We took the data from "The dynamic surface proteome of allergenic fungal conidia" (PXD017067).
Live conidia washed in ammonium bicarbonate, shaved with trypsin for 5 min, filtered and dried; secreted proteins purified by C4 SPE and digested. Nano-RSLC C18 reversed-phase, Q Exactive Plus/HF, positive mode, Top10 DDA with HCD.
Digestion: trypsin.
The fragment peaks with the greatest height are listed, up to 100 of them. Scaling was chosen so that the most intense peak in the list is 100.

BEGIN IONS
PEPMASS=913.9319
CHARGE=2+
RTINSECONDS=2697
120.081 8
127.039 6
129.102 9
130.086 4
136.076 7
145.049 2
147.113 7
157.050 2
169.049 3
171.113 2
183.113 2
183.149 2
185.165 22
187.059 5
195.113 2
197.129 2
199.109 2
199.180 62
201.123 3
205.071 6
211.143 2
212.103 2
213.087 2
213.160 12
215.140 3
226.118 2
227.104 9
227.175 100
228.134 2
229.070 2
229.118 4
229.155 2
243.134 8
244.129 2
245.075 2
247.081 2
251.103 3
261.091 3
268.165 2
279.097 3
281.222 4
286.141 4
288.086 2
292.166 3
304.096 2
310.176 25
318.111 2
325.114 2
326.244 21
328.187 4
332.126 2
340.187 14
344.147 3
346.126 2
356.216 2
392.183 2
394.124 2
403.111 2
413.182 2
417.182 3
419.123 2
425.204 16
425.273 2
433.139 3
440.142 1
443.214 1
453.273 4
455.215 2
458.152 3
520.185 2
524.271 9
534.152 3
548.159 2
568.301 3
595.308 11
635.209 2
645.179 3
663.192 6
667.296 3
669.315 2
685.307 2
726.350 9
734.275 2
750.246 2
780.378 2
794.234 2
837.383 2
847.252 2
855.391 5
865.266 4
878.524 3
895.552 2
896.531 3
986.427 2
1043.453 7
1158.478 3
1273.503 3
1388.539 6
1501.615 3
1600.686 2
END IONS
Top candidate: ILVIDDDGMEMAVDYK
Confidence: 99%
Formula: C79H127N17O28S2; Cleavages seen: 14 of 15; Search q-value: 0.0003; Protein match: Translation initiation factor 5A-like N-terminal domain-containing protein (CC77DRAFT_1053084, A0A177DBV7); Location: 613-628; Observed mass: 1825.849 Da
Labelled peaks: 129.102 -> y(1)-H2O, 130.086 -> y(1)-NH3, 136.076 -> imm(Y), 147.113 -> y(1), 171.113 -> int. AV, 185.165 -> int. LV-CO, 199.180 -> a(2), 201.123 -> int. ID-CO, 213.160 -> int. LV, 227.175 -> b(2), 229.118 -> int. ID, 251.103 -> int. DY-CO, 261.091 -> int. ME, 279.097 -> int. DY, 286.141 -> int. AVD, 292.166 -> y(2)-H2O, 304.096 -> int. DGM, 310.176 -> y(2), 318.111 -> int. GME, 326.244 -> b(3), 328.187 -> int. VID, 332.126 -> int. EMA, 344.147 -> int. IDD, 403.111 -> int. DDDG, 417.182 -> int. MAVD, 419.123 -> int. DDGM, 425.204 -> y(3), 433.139 -> int. DGME, 443.214 -> int. VIDD, 524.271 -> y(4), 595.308 -> y(5), 726.350 -> y(6), 837.383 -> y(7)-H2O, 855.391 -> y(7), 986.427 -> y(8), 1043.453 -> y(9), 1158.478 -> y(10), 1273.503 -> y(11), 1388.539 -> y(12), 1501.615 -> y(13), 1600.686 -> y(14)